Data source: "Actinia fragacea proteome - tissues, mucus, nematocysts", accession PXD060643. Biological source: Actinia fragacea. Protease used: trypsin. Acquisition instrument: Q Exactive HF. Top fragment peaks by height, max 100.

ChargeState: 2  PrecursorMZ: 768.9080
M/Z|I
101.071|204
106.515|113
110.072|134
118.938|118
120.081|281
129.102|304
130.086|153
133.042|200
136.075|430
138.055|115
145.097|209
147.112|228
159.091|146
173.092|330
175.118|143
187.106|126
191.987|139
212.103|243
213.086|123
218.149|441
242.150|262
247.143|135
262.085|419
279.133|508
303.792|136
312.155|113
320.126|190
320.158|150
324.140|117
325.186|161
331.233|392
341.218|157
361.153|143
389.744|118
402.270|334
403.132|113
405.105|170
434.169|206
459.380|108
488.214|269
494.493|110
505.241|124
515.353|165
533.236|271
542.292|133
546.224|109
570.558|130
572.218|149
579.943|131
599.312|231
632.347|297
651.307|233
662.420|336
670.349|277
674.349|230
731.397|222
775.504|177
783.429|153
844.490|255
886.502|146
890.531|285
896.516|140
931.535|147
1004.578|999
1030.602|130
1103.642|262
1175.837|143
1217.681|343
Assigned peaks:
- y_9, 1004.578
- y_2, 218.149
- y_3, 331.233
- y_11, 1217.681
- y_6, 662.420
- y_4, 402.270
- b_2, 173.092
- y_1-H2O, 129.102
- y_8, 890.531
- imm F, 120.081
- b_5, 533.236
- y_10, 1103.642
- y_12-NH3²⁺, 674.349
- y_1, 147.112
- a_2, 145.097
- b_4, 434.169
- b_3, 320.126
- y_7, 775.504
- y_5, 515.353
- y_1-NH3, 130.086
- int M[+15.9949]NV, 361.153
- a_5, 505.241
Best match: TAM[+15.9949]NVNDIFLAIAK (0.99)
PTMs: oxidation on M3; Chemical formula: C68H113N17O21S; Precursor mass error: -0.2 ppm; Backbone bonds with an ion: 12 of 13; From protein: small monomeric GTPase (LOC116296690, A0A6P8HYX7); Location: 166-179; Neutral mass: 1535.801 Da; Order not shown by the fragments: T1-A2